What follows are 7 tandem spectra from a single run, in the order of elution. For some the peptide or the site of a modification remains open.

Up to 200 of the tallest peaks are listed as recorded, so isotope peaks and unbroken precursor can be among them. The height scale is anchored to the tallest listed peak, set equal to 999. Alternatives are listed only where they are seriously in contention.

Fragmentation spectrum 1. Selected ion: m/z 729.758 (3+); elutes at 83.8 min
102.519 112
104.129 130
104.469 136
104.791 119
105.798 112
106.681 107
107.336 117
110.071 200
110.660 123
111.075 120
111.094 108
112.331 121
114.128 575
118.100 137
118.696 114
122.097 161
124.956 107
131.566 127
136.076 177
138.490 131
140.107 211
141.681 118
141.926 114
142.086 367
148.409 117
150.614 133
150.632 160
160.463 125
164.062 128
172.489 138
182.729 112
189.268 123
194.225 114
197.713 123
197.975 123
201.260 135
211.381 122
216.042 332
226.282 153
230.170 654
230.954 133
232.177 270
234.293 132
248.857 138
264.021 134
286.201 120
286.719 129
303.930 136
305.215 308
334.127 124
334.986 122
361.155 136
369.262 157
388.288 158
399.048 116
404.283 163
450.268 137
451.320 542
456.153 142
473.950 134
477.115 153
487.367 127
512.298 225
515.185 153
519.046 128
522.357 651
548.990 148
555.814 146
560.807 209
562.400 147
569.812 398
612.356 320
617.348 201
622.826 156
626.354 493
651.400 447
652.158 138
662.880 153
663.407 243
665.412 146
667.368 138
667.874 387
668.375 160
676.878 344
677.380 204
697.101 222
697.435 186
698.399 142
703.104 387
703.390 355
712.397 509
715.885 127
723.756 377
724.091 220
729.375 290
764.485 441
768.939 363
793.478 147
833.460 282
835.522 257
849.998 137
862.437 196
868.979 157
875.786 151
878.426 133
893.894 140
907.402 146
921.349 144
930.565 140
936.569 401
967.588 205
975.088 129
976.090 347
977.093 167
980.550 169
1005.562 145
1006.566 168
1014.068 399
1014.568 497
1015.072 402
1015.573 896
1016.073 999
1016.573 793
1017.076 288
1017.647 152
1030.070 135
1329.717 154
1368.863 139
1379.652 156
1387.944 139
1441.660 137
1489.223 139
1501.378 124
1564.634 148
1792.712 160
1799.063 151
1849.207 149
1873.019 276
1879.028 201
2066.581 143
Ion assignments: 451.320: y1 | 522.357: y2 | 651.400: y3 | 764.485: y4 | 835.522: y5 | 936.569: y6 | 980.550: b2 | 569.812: b4^2 | 626.354: b5^2 | 676.878: b6^2 | 712.397: b7^2 | 768.939: b8^2 | 833.460: b9^2 | 868.979: b10^2 | 560.807: b4-H2O^2 | 617.348: b5-H2O^2 | 667.874: b6-H2O^2 | 703.390: b7-H2O^2 | 697.101: p-H3PO4^3 | 723.756: p-H2O^3 | 136.076: immonium Y | 216.042: immonium Y(ph) | 305.215: tag ion | 668.375: b6-H2O^2 iso1 | 677.380: b6^2 iso1 | 697.435: p-H3PO4^3 iso1 | 724.091: p-H2O^3 iso1
Peptide call: [TMTpro]-Y[Phospho]K[TMTpro]ASITALEAK[TMTpro] (0.95)
Theoretical neutral mass: 2186.2534 Da
Bonds covered: 8 of 10
Source protein: Myosin-9 (MYH9, P35579)
Position in protein: 1805-1815

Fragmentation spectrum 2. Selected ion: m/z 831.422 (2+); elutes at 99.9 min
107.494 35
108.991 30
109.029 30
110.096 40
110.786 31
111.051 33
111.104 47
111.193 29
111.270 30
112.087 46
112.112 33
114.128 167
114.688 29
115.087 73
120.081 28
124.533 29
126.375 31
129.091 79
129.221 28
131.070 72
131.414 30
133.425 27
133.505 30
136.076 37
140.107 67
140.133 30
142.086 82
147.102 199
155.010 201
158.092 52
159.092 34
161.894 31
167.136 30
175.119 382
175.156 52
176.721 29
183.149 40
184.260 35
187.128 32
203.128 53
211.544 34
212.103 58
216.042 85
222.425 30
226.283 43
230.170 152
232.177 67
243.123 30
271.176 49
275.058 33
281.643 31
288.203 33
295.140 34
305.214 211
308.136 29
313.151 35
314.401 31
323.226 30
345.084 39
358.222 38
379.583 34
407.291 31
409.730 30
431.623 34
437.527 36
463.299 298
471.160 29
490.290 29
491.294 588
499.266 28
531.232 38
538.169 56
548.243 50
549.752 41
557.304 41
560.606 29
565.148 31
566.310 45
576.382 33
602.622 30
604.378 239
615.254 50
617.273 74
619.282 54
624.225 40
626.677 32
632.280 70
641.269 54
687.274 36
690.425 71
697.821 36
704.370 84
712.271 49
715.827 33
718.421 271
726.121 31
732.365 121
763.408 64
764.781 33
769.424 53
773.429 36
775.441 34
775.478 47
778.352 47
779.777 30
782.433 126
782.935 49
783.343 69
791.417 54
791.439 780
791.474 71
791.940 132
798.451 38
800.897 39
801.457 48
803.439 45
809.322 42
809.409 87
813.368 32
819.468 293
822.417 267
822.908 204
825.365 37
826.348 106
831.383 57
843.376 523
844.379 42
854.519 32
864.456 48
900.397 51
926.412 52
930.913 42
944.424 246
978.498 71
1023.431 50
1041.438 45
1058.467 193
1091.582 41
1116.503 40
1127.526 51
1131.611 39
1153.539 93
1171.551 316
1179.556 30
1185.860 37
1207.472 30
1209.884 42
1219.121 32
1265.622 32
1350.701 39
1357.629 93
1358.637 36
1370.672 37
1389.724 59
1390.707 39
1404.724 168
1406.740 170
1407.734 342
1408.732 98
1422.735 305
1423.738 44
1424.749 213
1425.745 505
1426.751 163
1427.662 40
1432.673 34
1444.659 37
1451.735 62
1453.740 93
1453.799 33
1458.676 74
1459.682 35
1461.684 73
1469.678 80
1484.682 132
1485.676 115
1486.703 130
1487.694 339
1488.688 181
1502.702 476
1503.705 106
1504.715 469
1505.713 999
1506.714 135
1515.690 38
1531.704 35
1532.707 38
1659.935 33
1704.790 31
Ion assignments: 175.119: y1 | 288.203: y2 | 531.232: y3 | 632.280: y4 | 843.376: y6 | 944.424: y7 | 1058.467: y8 | 1171.551: y9 | 491.294: b1 | 604.378: b2 | 718.421: b3 | 819.468: b4 | 1131.611: b7 | 158.092: y1-NH3 | 271.176: y2-NH3 | 615.254: y4-NH3 | 825.365: y6-H2O | 826.348: y6-NH3 | 926.412: y7-H2O | 1041.438: y8-NH3 | 1153.539: y9-H2O | 801.457: b4-H2O | 463.299: a1 | 576.382: a2 | 690.425: a3 | 791.474: a4 | 782.433: p-H3PO4^2 | 822.417: p-H2O^2 | 822.908: p-NH3^2 | 295.140: NTP-H2O internal | 313.151: NTP internal | 112.087: immonium R-NH3 | 136.076: immonium Y | 159.092: immonium W | 216.042: immonium Y(ph) | 305.214: tag ion | 782.935: p-H3PO4^2 iso1 | 844.379: y6 iso1
Peptide call: [TMTpro]-WLNTPNTY[Phospho]LR (0.99)
Theoretical neutral mass: 1660.8299 Da
Bonds covered: 8 of 9
Source protein: Beta-adducin (ADD2, P35612)
Position in protein: 433-442

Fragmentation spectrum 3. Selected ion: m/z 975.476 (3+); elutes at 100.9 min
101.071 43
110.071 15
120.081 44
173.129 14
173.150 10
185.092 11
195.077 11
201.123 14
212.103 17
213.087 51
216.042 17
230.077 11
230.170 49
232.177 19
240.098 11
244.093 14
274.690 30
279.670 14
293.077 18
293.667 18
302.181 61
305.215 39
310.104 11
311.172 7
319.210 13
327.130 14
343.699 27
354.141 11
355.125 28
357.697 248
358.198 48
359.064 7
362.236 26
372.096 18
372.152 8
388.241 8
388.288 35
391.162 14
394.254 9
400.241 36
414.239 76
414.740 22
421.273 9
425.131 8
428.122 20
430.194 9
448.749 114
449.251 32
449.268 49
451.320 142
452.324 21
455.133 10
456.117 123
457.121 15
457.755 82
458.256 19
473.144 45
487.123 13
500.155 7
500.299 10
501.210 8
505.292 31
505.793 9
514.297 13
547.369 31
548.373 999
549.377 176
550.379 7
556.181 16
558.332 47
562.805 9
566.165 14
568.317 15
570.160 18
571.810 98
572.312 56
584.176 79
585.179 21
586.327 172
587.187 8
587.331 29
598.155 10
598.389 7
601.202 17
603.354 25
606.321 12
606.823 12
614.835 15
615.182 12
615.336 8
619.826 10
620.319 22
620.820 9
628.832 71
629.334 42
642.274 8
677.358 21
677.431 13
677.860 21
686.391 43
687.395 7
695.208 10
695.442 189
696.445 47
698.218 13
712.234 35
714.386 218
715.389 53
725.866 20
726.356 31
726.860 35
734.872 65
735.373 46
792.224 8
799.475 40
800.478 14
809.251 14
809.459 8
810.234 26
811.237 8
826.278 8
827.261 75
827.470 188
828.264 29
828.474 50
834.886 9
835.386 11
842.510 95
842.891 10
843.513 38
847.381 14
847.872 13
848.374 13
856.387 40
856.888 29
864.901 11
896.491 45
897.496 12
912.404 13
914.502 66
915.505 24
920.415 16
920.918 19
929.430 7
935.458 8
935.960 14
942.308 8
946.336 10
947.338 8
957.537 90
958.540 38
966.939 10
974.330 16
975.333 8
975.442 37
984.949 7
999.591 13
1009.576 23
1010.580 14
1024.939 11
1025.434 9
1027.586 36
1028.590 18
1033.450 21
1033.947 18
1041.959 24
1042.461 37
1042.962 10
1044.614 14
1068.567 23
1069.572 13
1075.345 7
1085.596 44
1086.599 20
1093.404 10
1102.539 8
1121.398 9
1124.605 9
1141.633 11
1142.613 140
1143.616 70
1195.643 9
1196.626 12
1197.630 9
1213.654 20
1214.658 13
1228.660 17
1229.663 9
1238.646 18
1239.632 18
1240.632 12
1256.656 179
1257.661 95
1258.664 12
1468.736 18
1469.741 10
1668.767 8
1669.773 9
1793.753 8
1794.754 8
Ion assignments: 451.320: y1 | 548.373: y2 | 274.690: y2^2 | 695.442: y3 | 842.510: y4 | 957.537: y5 | 1085.596: y6 | 1213.654: y7 | 1668.767: y10 | 834.886: y10^2 | 362.236: b1 | 449.268: b2 | 586.327: b3 | 293.667: b3^2 | 714.386: b4 | 357.697: b4^2 | 827.470: b5 | 414.239: b5^2 | 914.502: b6 | 457.755: b6^2 | 1027.586: b7 | 514.297: b7^2 | 1142.613: b8 | 571.810: b8^2 | 1256.656: b9 | 628.832: b9^2 | 677.358: b10^2 | 1468.736: b11 | 734.872: b11^2 | 856.387: b12^2 | 920.415: b13^2 | 1041.959: b15^2 | 677.431: y3-H2O | 1068.567: y6-NH3 | 1195.643: y7-H2O | 1196.626: y7-NH3 | 568.317: b3-H2O | 809.459: b5-H2O | 896.491: b6-H2O | 448.749: b6-H2O^2 | 1009.576: b7-H2O | 505.292: b7-H2O^2 | 1124.605: b8-H2O | 562.805: b8-H2O^2 | 1238.646: b9-H2O | 1239.632: b9-NH3 | 619.826: b9-H2O^2 | 620.319: b9-NH3^2 | 725.866: b11-H2O^2 | 726.356: b11-NH3^2 | 847.381: b12-H2O^2 | 847.872: b12-NH3^2 | 1033.450: b15-NH3^2 | 421.273: a2 | 558.332: a3 | 686.391: a4 | 799.475: a5 | 999.591: a7 | 1228.660: a9 | 173.129: IS-CO internal | 185.092: PD-CO internal | 201.123: IS internal | 212.103: NP internal | 213.087: PD internal | 230.077: DN internal | 244.093: QD internal | 327.130: DNP internal | 359.064: DY[Phospho] internal | 372.096: Y[Phospho]Q internal | 372.152: QQD internal | 391.162: QDF internal | 430.194: SLDN internal | 456.117: PDY[Phospho] internal | 487.123: DY[Phospho]Q internal | 500.155: Y[Phospho]QQ internal | 570.160: NPDY[Phospho] internal | 584.176: PDY[Phospho]Q internal | 615.182: DY[Phospho]QQ internal | 712.234: PDY[Phospho]QQ internal | 827.261: PDY[Phospho]QQD internal | 101.071: immonium Q | 110.071: immonium H | 120.081: immonium F | 216.042: immonium Y(ph) | 305.215: tag ion | 358.198: b4^2 iso1 | 414.740: b5^2 iso1 | 449.251: b6-H2O^2 iso1 | 452.324: y1 iso1 | 457.121: PDY[Phospho] internal iso1 | 458.256: b6^2 iso1 | 505.793: b7-H2O^2 iso1 | 549.377: y2 iso1 | 550.379: y2 iso2 | 572.312: b8^2 iso1 | 585.179: PDY[Phospho]Q internal iso1 | 587.331: b3 iso1 | 620.820: b9-NH3^2 iso1 | 629.334: b9^2 iso1 | 677.860: b10^2 iso1 | 687.395: a4 iso1 | 696.445: y3 iso1 | 715.389: b4 iso1 | 726.860: b11-NH3^2 iso1 | 735.373: b11^2 iso1 | 800.478: a5 iso1 | 828.264: PDY[Phospho]QQD internal iso1 | 828.474: b5 iso1 | 835.386: y10^2 iso1 | 843.513: y4 iso1 | 848.374: b12-NH3^2 iso1 | 856.888: b12^2 iso1 | 897.496: b6-H2O iso1 | 915.505: b6 iso1 | 920.918: b13^2 iso1 | 958.540: y5 iso1 | 1010.580: b7-H2O iso1 | 1028.590: b7 iso1 | 1033.947: b15-NH3^2 iso1 | 1042.461: b15^2 iso1 | 1042.962: b15^2 iso2 | 1069.572: y6-NH3 iso1 | 1086.599: y6 iso1 | 1143.616: b8 iso1 | 1197.630: y7-NH3 iso1 | 1214.658: y7 iso1 | 1229.663: a9 iso1 | 1240.632: b9-NH3 iso1 | 1257.661: b9 iso1 | 1258.664: b9 iso2 | 1469.741: b11 iso1 | 1669.773: y10 iso1
Peptide call: [TMTpro]-GSHQISLDNPDY[Phospho]QQDFFPK[TMTpro] (0.99)
Theoretical neutral mass: 2923.4039 Da
Bonds covered: 18 of 18
Source protein: Epidermal growth factor receptor (EGFR, P00533)
Position in protein: 1161-1179

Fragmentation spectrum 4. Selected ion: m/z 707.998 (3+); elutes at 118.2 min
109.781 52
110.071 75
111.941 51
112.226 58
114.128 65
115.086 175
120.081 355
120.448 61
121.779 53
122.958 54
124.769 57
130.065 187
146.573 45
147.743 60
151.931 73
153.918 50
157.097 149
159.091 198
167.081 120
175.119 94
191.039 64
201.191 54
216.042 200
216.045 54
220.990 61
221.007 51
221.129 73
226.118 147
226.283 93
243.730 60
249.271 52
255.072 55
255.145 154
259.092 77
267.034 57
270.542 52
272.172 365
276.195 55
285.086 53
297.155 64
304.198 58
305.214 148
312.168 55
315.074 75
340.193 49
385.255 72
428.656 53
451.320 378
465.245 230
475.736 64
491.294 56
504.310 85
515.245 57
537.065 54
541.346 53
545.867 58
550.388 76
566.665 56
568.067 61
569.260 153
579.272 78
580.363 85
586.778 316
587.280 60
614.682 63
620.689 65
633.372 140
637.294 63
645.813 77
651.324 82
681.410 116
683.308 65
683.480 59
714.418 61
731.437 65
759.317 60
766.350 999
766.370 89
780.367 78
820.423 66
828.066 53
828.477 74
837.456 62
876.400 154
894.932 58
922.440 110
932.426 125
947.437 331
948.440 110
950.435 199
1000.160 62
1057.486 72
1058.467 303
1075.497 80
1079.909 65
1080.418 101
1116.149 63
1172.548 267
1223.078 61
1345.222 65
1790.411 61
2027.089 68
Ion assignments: 175.119: y1 | 272.172: y2 | 385.255: y3 | 633.372: y5 | 876.400: y6 | 947.437: y7 | 1075.497: y8 | 1172.548: y9 | 586.778: y9^2 | 465.245: b1 | 651.324: b2 | 766.350: b3 | 950.435: b5 | 255.145: y2-NH3 | 1057.486: y8-H2O | 1058.467: y8-NH3 | 932.426: b5-H2O | 922.440: a5 | 226.118: PQ internal | 297.155: PQA internal | 315.074: AY[Phospho] internal | 120.081: immonium F | 159.091: immonium W | 216.042: immonium Y(ph) | 305.214: tag ion | 587.280: y9^2 iso1 | 948.440: y7 iso1
Peptide call: [TMTpro]-C[Carbamidomethyl]WDPSPQAY[Phospho]FTLPR (0.99)
Theoretical neutral mass: 2120.9716 Da
Bonds covered: 11 of 13
Source protein: Segment polarity protein dishevelled homolog DVL-2 (DVL2, O14641)
Position in protein: 354-367

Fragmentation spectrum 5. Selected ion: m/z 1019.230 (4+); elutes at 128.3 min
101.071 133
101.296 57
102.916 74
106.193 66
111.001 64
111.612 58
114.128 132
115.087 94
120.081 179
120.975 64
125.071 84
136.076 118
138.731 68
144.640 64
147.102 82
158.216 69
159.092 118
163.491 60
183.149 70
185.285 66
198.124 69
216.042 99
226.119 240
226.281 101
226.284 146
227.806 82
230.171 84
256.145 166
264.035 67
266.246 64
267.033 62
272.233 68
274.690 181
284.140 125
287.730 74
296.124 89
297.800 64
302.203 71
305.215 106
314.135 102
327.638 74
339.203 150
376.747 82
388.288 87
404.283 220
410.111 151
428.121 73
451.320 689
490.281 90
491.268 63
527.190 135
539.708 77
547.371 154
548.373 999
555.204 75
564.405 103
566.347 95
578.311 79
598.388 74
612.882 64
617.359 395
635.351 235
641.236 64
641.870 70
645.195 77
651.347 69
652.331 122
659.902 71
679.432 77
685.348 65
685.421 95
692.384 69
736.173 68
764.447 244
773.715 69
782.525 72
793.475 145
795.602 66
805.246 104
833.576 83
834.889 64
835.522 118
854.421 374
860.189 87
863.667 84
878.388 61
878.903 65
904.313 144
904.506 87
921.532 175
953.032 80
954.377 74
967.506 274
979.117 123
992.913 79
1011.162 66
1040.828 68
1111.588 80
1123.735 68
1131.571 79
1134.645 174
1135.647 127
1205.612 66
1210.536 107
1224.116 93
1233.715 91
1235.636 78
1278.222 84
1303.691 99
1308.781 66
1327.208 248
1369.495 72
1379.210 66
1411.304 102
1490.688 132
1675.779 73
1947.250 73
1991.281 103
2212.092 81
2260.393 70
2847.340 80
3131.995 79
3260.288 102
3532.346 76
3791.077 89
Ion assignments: 451.320: y1 | 548.373: y2 | 274.690: y2^2 | 764.447: y4 | 1490.688: y9 | 578.311: b3 | 854.421: b5 | 967.506: b6 | 296.124: SPE-H2O internal | 314.135: SPE internal | 339.203: PQL internal | 652.331: PESPQL internal | 101.071: immonium Q | 120.081: immonium F | 136.076: immonium Y | 159.092: immonium W | 216.042: immonium Y(ph) | 305.215: tag ion
Peptide call: [TMTpro]-SEGFELYNNSTQNGSPESPQLPWAEY[Phospho]SEPK[TMTpro] (0.45); alternatively [TMTpro]-SEGFELY[Phospho]NNSTQNGSPESPQLPWAEYSEPK[TMTpro] (0.15); alternatively something unlisted (0.40)
The fragments leave the site open.

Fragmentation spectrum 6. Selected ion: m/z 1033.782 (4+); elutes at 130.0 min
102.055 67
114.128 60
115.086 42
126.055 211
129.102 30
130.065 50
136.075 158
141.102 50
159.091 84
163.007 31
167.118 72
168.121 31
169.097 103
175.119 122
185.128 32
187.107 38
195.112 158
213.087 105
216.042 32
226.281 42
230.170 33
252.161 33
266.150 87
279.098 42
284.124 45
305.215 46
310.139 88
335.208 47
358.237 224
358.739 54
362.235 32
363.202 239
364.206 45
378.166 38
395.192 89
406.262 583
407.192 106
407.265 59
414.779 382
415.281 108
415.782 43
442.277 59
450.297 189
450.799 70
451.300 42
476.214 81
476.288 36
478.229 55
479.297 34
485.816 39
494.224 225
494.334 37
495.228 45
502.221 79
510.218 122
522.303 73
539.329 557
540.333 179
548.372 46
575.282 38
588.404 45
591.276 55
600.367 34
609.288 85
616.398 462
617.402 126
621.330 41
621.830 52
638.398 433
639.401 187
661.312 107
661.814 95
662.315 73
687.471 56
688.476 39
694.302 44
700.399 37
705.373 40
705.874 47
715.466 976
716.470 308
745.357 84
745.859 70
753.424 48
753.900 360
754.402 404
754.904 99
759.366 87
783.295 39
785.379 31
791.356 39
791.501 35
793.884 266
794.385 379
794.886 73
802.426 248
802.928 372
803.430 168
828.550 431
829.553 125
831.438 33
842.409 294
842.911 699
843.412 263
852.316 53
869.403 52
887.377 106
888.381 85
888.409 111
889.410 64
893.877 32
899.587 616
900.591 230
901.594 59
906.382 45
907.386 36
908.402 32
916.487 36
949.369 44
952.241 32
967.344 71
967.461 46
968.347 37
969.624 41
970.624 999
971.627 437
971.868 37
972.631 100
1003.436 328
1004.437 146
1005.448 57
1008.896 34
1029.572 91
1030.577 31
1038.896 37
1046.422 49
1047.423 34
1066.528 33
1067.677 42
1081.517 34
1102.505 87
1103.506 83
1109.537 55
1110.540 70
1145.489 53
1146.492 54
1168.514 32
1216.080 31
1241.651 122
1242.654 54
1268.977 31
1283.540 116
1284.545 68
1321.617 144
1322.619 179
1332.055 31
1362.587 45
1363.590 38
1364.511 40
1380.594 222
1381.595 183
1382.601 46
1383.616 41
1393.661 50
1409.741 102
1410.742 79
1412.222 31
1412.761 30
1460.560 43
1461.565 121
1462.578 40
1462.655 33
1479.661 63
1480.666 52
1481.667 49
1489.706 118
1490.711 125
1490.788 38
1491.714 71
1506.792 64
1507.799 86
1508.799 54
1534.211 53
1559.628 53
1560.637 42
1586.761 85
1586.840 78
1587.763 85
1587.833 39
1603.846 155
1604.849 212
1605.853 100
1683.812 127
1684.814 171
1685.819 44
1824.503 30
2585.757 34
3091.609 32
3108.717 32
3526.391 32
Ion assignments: 175.119: y1 | 442.277: y4 | 539.329: y5 | 638.398: y6 | 753.424: y7 | 1109.537: y9 | 1321.617: y11 | 661.312: y11^2 | 1489.706: y13 | 745.357: y13^2 | 1586.761: y14 | 793.884: y14^2 | 1683.812: y15 | 842.409: y15^2 | 406.262: b1 | 616.398: b3 | 715.466: b4 | 828.550: b5 | 899.587: b6 | 970.624: b7 | 1067.677: b8 | 522.303: y5-NH3 | 588.404: a3 | 687.471: a4 | 141.102: AP-CO internal | 167.118: PP-CO internal | 169.097: AP internal | 185.128: LA internal | 195.112: PP internal | 213.087: PD internal | 266.150: APP internal | 279.098: YD internal | 284.124: APD internal | 310.139: PPD internal | 363.202: APPP internal | 378.166: DVY internal | 395.192: PPAE internal | 407.192: PPPD internal | 478.229: PPAPD internal | 494.224: PPPDS internal | 494.334: PLVLA internal | 510.218: PPAED internal | 575.282: PPPAPD internal | 591.276: PPPDSP internal | 609.288: PPAEDV internal | 783.295: PDLY[Phospho]DV internal | 102.055: immonium E | 136.075: immonium Y | 216.042: immonium Y(ph) | 305.215: tag ion | 364.206: APPP internal iso1 | 407.265: b1 iso1 | 495.228: PPPDS internal iso1 | 540.333: y5 iso1 | 617.402: b3 iso1 | 639.401: y6 iso1 | 661.814: y11^2 iso1 | 662.315: y11^2 iso2 | 688.476: a4 iso1 | 716.470: b4 iso1 | 745.859: y13^2 iso1 | 794.385: y14^2 iso1 | 794.886: y14^2 iso2 | 829.553: b5 iso1 | 900.591: b6 iso1 | 901.594: b6 iso2 | 971.627: b7 iso1 | 972.631: b7 iso2 | 1110.540: y9 iso1 | 1322.619: y11 iso1 | 1490.711: y13 iso1 | 1491.714: y13 iso2 | 1587.763: y14 iso1 | 1684.814: y15 iso1 | 1685.819: y15 iso2
Peptide call: [TMTpro]-TPLVLAAPPPDSPPAEDVYDVPPPAPDLY[Phospho]DVPPGLR (0.85); alternatively something unlisted (0.15)
Theoretical neutral mass: 4131.0818 Da
Bonds covered: 17 of 35
Source protein: Breast cancer anti-estrogen resistance protein 1 (BCAR1, P56945)
Position in protein: 344-379

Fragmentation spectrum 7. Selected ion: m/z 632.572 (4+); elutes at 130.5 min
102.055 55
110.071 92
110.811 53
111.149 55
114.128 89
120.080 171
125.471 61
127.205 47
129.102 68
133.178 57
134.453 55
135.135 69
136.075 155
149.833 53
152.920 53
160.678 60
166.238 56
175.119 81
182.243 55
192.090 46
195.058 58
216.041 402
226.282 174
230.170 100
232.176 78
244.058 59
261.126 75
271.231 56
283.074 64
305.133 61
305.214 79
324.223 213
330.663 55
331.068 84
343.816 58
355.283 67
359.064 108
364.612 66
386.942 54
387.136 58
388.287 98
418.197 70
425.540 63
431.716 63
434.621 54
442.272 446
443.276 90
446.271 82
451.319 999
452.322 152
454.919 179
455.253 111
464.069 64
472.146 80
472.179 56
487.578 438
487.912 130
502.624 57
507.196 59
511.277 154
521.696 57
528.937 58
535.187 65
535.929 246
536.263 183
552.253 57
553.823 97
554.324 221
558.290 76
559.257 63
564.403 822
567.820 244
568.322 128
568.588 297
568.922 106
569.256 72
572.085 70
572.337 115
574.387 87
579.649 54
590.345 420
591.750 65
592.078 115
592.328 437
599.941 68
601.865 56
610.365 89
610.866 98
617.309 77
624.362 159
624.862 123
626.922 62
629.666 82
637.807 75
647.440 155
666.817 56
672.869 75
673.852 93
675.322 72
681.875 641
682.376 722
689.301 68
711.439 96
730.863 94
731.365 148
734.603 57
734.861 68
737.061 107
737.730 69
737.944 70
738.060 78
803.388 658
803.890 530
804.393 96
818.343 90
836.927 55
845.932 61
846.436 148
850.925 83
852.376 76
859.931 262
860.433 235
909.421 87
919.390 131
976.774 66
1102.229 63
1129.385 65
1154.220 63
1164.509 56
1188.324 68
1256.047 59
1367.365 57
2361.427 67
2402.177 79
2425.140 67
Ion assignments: 451.319: y1 | 564.403: y2 | 711.439: y3 | 442.272: b1 | 431.716: b4^2 | 730.863: b9^2 | 487.578: b9^3 | 852.376: b10^2 | 568.588: b10^3 | 647.440: y3-CH4SO | 511.277: b6-H3PO4^2 | 567.820: b7-H3PO4^2 | 624.362: b8-H3PO4^2 | 681.875: b9-H3PO4^2 | 803.388: b10-H3PO4^2 | 859.931: b11-H3PO4^2 | 472.146: IDY[Phospho] internal | 102.055: immonium E | 110.071: immonium H | 136.075: immonium Y | 216.041: immonium Y(ph) | 305.214: tag ion | 443.276: b1 iso1 | 452.322: y1 iso1 | 487.912: b9^3 iso1 | 568.322: b7-H3PO4^2 iso1 | 568.922: b10^3 iso1 | 569.256: b10^3 iso2 | 624.862: b8-H3PO4^2 iso1 | 682.376: b9-H3PO4^2 iso1 | 731.365: b9^2 iso1 | 803.890: b10-H3PO4^2 iso1 | 804.393: b10-H3PO4^2 iso2 | 860.433: b11-H3PO4^2 iso1
Peptide call: [TMTpro]-HPS[Phospho]REQLIDY[Phospho]LM[Oxidation]LK[TMTpro] (0.99)
Theoretical neutral mass: 2526.2604 Da
Bonds covered: 7 of 13
Source protein: Erbin (ERBIN, Q96RT1)
Position in protein: 1284-1297

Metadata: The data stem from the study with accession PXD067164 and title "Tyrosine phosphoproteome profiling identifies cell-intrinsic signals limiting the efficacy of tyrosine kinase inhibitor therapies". The material is from Homo sapiens. Sample details: material: cultured cancer cells; medium: RPMI-1640 with 10% FBS; extract: phosphotyrosine peptide immunoprecipitation then Fe-NTA enrichment. The digest was prepared with trypsin. Mass spectrometer Orbitrap Exploris 480, fragmentation HCD.